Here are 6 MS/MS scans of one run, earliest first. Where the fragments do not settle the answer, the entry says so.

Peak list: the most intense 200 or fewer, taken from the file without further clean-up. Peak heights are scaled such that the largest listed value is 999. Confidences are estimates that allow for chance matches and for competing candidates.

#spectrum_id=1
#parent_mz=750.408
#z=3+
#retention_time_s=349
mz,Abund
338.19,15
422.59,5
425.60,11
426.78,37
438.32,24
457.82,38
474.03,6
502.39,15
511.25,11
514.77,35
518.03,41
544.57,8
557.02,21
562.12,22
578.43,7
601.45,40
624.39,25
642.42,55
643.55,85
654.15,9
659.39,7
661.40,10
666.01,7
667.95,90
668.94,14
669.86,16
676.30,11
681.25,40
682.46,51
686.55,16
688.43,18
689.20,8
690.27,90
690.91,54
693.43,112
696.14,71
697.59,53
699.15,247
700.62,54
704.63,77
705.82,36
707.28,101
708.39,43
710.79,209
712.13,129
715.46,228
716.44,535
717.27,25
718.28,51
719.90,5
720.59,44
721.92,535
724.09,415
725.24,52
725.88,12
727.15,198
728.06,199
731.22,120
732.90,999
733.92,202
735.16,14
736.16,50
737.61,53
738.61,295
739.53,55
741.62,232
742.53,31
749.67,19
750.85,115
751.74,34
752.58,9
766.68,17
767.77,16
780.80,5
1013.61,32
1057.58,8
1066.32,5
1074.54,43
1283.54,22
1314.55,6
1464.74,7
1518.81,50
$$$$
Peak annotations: nothing assigned
Shortlist: none found
Measured neutral mass: 2248.202 Da

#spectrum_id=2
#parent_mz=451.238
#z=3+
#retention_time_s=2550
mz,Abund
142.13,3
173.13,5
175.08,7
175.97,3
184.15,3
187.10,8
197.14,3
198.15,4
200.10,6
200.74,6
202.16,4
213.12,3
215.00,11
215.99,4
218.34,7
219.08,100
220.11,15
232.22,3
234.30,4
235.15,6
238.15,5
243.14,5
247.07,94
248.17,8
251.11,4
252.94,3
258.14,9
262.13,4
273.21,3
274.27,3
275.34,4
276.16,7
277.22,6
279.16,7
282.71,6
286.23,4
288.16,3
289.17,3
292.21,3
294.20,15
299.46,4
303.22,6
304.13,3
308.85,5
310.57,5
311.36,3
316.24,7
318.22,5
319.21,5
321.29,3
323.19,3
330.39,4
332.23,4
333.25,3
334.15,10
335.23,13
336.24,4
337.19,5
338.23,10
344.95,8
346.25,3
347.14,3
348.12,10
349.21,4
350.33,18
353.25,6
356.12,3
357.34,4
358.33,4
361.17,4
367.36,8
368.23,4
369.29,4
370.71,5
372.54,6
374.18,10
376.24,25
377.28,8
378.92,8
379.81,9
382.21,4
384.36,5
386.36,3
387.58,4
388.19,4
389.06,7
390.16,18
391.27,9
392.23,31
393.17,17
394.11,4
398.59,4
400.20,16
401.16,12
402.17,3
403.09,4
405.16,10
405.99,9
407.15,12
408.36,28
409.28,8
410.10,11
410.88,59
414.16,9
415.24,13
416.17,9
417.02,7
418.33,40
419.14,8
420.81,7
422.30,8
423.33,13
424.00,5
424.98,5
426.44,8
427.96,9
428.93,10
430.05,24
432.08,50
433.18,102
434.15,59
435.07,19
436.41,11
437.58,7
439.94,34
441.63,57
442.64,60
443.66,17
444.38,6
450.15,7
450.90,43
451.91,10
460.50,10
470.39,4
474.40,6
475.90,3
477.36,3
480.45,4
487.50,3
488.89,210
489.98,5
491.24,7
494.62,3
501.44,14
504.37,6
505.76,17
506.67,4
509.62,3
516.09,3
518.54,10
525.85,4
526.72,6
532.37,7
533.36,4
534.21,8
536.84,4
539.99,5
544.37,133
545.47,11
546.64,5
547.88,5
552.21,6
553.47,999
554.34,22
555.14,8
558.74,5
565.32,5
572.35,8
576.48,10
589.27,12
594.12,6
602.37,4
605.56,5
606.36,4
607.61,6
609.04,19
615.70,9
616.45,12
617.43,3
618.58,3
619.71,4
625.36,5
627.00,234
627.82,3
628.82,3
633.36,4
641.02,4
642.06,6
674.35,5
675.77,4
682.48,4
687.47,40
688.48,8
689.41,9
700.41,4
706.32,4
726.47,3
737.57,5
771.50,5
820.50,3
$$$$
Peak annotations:
219.08 → a2
247.07 → b2
376.24 → b3
377.28 → b3 13C
418.33 → y11(3+)
433.18 → b4
488.89 → y9(2+)
544.37 → y10-H2O(2+)
553.47 → y10(2+)
627.00 → y11(2+)
Shortlist:
  VFEGVGFTDPKR, 0.95
Monoisotopic mass: 1350.6932 Da; Explained intensity: 54%; Protein match: Beta-galactosidase (SAMN02745229_02533, A0A1M5ZPK9); Measured neutral mass: 1350.692 Da

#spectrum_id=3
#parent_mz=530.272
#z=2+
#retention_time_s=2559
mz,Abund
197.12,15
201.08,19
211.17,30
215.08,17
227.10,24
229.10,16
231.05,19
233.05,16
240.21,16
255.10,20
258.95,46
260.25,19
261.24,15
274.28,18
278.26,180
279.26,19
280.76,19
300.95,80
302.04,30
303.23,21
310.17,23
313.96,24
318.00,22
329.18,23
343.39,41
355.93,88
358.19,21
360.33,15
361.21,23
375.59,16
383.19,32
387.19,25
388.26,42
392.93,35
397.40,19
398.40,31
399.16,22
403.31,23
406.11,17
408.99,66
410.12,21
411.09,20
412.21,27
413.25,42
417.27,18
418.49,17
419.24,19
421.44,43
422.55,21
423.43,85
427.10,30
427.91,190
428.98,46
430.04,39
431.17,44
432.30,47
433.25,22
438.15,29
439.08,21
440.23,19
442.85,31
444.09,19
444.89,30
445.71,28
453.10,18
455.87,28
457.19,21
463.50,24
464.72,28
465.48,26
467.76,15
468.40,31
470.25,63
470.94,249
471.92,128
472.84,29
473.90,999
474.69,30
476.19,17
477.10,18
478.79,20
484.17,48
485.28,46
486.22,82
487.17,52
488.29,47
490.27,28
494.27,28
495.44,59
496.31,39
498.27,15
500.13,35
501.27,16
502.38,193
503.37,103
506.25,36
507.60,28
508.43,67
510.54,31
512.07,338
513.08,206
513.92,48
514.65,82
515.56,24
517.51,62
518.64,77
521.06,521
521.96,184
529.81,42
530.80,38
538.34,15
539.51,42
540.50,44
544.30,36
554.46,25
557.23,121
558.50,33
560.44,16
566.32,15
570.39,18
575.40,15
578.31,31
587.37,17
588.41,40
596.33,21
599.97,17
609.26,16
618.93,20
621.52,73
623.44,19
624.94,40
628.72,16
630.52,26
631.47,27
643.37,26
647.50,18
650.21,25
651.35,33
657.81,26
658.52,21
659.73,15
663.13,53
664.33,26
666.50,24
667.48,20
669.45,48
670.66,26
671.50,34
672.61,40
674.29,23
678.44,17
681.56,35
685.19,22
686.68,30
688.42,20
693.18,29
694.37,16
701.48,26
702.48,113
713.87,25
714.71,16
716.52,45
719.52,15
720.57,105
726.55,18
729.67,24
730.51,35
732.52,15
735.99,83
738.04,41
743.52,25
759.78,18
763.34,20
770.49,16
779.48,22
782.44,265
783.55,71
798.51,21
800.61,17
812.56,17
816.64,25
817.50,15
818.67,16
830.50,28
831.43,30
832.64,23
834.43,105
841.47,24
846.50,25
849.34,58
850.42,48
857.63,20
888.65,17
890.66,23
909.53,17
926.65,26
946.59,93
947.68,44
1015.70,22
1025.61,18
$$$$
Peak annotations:
211.17 → b2
278.26 → y2
473.90 → y8(2+)
521.06 → p-H2O(2+)
702.48 → y6-H2O
720.57 → y6
782.44 → b7
783.55 → b7 13C
946.59 → y8
947.68 → y8 13C
Shortlist:
  IPEVVEDMK, 0.80
  none of these, 0.20
Measured neutral mass: 1058.529 Da

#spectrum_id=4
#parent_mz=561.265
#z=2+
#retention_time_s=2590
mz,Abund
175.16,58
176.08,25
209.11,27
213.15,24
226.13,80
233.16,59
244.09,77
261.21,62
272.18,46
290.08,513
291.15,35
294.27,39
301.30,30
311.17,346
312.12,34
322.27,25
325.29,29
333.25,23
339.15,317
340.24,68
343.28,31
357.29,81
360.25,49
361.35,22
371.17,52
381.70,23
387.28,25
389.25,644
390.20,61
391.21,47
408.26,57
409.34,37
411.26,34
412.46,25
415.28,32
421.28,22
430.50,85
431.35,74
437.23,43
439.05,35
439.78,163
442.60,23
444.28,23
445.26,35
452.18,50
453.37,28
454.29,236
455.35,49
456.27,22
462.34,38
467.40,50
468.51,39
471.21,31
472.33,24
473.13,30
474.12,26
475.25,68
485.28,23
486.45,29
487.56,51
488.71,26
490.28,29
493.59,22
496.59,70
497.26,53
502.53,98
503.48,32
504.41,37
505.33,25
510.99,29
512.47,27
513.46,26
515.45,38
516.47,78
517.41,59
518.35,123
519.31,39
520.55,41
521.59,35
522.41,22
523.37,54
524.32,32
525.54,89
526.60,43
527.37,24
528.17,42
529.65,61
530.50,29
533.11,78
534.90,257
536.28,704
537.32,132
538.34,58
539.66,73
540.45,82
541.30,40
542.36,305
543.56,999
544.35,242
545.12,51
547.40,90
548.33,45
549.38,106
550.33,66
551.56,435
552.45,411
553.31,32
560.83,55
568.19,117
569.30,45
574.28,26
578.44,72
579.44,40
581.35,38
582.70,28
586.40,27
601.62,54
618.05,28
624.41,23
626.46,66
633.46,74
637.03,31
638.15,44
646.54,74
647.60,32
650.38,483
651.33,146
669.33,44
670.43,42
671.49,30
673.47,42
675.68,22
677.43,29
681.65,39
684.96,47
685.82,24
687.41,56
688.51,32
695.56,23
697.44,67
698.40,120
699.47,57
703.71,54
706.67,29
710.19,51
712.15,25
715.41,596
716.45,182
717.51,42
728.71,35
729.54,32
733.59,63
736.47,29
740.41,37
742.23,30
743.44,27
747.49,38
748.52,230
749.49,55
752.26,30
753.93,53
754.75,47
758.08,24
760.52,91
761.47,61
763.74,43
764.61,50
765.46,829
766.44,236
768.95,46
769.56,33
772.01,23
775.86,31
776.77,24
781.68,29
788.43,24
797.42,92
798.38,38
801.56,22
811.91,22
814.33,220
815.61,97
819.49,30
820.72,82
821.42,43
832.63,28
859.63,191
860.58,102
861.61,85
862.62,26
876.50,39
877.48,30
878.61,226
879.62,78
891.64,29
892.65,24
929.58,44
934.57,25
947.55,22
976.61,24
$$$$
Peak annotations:
175.16 → y1
226.13 → b2-H2O
244.09 → b2
290.08 → y2
339.15 → b3-H2O
357.29 → b3
389.25 → y3
390.20 → y3 13C
439.78 → y7(2+)
454.29 → b4-H2O
518.35 → y4-H2O
536.28 → y4
537.32 → y4 13C
568.19 → b5-H2O
650.38 → y5
651.33 → y5 13C
715.41 → b6-H2O
716.45 → b6-H2O 13C
765.46 → y6
766.44 → y6 13C
814.33 → b7-H2O
878.61 → y7
879.62 → y7 13C
Shortlist:
  ENIDNFVDR, 0.99
Monoisotopic mass: 1120.5149 Da; Explained intensity: 37%; Measured neutral mass: 1120.515 Da

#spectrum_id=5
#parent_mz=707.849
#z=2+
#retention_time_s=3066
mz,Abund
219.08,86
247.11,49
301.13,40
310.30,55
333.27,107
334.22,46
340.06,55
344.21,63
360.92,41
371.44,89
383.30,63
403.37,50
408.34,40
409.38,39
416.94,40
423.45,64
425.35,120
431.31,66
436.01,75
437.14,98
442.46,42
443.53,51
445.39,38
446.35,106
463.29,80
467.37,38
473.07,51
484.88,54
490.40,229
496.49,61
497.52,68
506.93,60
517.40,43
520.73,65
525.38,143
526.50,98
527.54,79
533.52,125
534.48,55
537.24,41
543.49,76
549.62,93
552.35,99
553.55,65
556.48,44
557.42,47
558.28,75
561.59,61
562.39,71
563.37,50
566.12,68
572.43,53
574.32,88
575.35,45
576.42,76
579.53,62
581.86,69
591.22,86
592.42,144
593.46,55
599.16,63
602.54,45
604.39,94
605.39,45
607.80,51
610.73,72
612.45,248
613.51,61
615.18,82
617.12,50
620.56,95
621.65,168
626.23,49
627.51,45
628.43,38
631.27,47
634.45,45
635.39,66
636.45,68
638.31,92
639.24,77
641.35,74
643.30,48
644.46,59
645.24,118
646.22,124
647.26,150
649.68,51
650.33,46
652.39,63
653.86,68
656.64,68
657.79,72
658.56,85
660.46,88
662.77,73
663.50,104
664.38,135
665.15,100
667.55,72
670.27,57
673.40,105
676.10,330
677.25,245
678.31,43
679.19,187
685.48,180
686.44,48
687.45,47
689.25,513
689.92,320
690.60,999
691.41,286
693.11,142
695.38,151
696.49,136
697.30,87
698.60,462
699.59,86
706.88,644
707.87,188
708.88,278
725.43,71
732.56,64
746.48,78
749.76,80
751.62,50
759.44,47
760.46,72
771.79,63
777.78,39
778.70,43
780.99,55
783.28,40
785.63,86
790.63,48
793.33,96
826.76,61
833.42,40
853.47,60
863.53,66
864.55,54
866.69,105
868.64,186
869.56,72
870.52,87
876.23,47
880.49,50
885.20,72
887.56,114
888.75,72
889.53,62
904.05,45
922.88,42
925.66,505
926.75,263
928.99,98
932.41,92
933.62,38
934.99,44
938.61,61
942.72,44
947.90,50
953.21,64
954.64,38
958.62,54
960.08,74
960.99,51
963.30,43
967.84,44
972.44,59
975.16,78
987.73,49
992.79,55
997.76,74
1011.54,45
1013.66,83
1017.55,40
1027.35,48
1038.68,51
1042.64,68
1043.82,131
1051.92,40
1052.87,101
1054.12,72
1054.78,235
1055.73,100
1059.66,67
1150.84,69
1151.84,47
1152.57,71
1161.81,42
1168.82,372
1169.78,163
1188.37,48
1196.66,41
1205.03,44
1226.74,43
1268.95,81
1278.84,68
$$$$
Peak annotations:
310.30 → y2
333.27 → a3
344.21 → b3-NH3
423.45 → y3
490.40 → b4
552.35 → y4
698.60 → p-H2O(2+)
863.53 → b7
925.66 → y7
926.75 → y7 13C
1054.78 → y8
1055.73 → y8 13C
1168.82 → y9
1169.78 → y9 13C
1268.95 → b10
Shortlist:
  M[Oxidation]VNEPYIELYK, 0.50
  none of these, 0.50
Measured neutral mass: 1413.683 Da

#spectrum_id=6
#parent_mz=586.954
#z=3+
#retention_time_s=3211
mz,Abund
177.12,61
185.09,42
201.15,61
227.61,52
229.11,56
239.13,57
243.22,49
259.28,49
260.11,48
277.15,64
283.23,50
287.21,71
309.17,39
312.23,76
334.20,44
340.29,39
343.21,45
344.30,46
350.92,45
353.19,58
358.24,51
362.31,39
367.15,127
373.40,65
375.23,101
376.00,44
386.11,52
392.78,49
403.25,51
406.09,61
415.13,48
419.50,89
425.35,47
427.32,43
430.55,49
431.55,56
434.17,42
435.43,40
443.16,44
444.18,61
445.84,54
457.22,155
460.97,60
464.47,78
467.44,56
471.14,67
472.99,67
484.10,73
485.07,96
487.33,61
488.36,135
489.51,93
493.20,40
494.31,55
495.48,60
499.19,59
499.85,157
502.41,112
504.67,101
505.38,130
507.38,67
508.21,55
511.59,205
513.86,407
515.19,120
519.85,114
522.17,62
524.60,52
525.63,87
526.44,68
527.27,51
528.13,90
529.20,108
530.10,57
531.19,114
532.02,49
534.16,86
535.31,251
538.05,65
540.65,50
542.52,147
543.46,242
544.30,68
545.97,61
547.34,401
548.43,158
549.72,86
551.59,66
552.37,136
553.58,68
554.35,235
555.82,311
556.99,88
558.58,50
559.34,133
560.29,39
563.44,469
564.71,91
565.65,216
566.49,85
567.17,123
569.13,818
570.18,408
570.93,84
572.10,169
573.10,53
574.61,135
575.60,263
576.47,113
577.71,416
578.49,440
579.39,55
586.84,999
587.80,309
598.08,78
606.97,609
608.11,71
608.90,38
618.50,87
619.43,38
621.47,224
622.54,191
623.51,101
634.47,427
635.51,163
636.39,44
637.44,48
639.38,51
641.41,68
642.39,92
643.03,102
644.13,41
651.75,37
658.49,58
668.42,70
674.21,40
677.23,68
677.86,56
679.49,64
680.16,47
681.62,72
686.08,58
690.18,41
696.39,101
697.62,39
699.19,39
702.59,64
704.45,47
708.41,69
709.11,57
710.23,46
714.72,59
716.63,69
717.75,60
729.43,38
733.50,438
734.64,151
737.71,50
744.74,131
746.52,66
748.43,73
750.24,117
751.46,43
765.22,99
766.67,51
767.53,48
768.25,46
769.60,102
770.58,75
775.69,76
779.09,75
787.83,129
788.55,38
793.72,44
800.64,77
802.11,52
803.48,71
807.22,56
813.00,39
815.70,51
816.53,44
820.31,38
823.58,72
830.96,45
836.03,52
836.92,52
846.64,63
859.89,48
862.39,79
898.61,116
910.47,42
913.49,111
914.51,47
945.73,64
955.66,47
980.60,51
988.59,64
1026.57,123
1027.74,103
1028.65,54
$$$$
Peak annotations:
375.23 → y3
502.41 → b4-H2O
513.86 → b8(2+)
547.34 → y5
548.43 → y5 13C
563.44 → b9(2+)
606.97 → b10(2+)
621.47 → b5
634.47 → y6
733.50 → y7
734.64 → y7 13C
846.64 → y8
913.49 → b7
914.51 → b7 13C
1026.57 → b8
Shortlist:
  SREFTEYIVSGDLDK, 0.90
Monoisotopic mass: 1757.8472 Da; Explained intensity: 18%; Protein match: DUF3048 domain-containing protein (SAMN02745229_01244, A0A1M5X2G3); Measured neutral mass: 1757.840 Da

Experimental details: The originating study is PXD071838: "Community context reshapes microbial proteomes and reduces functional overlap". The peptides result from digestion with trypsin. The peptide ions were fragmented by CID. MS2 resolution: low (0.5 m/z tolerance).